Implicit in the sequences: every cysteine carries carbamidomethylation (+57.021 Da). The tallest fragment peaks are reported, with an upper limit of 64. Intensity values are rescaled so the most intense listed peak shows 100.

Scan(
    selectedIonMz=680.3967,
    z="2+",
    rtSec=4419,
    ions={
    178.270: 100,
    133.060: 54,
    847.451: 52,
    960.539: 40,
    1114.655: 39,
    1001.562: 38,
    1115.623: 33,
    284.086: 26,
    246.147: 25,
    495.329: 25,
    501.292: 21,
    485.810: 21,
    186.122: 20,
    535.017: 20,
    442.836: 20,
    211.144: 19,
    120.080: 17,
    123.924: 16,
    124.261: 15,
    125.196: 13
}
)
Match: GKVPITYLELLN
Reliability: 0.90
Not ruled out: none
PTMs: none
Calculated monoisotopic mass: 1358.7810 Da
Error: -1.5 ppm
Matched intensity: 54%
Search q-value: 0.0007
Source protein: Endophilin-B1 (Sh3glb1, Q9JK48)
Residues: 354-365
Species: Mus musculus
Order taken from the database: G1-K2, V3-I5, T6-E9
Peak annotations: y1 133.060, b2 186.122, int PI 211.144, y2 246.147, b5 495.329, b9++ 501.292, y7-H2O 847.451, y8-H2O 960.539, b9 1001.562, b10 1114.655

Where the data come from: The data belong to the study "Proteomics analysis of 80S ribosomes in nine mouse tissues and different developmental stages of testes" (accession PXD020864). The sample material stems from Mus musculus. Cleavage enzyme: trypsin. Instrument used: Orbitrap Fusion Lumos. Fragmentation used: HCD.